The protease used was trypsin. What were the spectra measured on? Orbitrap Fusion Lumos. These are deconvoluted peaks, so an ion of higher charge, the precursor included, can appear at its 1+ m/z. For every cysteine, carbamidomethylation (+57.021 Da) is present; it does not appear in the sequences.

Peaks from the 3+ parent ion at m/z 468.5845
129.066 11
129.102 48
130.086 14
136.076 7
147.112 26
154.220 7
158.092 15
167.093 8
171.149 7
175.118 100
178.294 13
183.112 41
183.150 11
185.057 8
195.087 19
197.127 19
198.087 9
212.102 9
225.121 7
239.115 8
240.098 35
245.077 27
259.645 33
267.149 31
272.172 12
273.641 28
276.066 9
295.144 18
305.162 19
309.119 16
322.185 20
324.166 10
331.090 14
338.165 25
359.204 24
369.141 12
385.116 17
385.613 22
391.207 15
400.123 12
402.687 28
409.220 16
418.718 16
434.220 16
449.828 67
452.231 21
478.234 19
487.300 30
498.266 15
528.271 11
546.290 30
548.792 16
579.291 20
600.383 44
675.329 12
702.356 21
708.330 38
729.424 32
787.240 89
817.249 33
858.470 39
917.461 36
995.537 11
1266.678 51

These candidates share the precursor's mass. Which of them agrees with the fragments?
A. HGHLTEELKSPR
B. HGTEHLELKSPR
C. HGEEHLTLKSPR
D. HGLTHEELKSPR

Option: D; peptide: HGLTHEELKSPR.

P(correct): 99%
Fragment annotation:
158.092: y1-NH3
167.093: a2
175.118: y1
195.087: b2
272.172: y2
273.641: b5 2+
338.165: b6 2+
359.204: y3
391.207: b4-H2O
402.687: b7 2+
409.220: b4
487.300: y4
498.266: y8 2+
528.271: b5-H2O
548.792: y9 2+
600.383: y5
675.329: b6
729.424: y6
858.470: y7
917.461: b8
995.537: y8
1266.678: y11